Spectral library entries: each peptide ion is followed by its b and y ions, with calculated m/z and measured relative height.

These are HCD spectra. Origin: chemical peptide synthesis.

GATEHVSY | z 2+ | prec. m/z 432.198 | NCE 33
129.066/23 (b2)
182.081/100 (y1)
269.113/22 (y2)
496.215/8 (b5)
505.241/10 (y4)
634.283/4 (y5)
682.315/9 (b7)
735.331/12 (y6)

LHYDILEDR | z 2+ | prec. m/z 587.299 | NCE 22
175.119/6 (y1)
251.150/78 (b2)
290.146/8 (y2)
414.214/14 (b3)
419.188/4 (y3)
529.241/4 (b4)
530.757/56 (y8^2)
532.273/7 (y4)
642.325/7 (b5)
645.357/8 (y5)
755.409/3 (b6)
760.384/19 (y6)
884.451/5 (b7)
923.447/100 (y7)
999.478/3 (b8)

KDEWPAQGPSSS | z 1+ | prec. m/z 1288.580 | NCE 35
244.129/13 (b2)
373.172/4 (b3)
377.167/17 (y4)
434.188/21 (y5)
559.251/21 (b4)
562.247/16 (y6)
633.284/5 (y7)
656.304/6 (b5)
727.341/17 (b6)
730.337/100 (y8)
855.400/22 (b7)
912.421/10 (b8)
916.416/12 (y9)
1096.506/2 (b10)
1183.538/3 (b11)

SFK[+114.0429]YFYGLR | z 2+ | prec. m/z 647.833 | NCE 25
175.119/12 (y1)
235.108/8 (b2)
288.203/6 (y2)
345.224/19 (y3)
477.246/58 (b3)
508.288/21 (y4)
530.782/78 (y7^2)
604.317/18 (y8^2)
640.309/14 (b4)
655.356/44 (y5)
787.377/8 (b5)
818.420/100 (y6)
950.441/7 (b6)
1060.557/36 (y7)
1120.546/5 (b8)

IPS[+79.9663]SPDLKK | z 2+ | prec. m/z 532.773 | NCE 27
147.113/23 (y1)
211.144/11 (b2)
275.208/6 (y2)
378.142/6 (b3)
388.292/14 (y3)
465.174/4 (b4)
476.231/100 (y8^2)
600.372/6 (y5)
677.254/12 (b6)
687.404/11 (y6)
918.433/9 (b8)
951.455/6 (y8)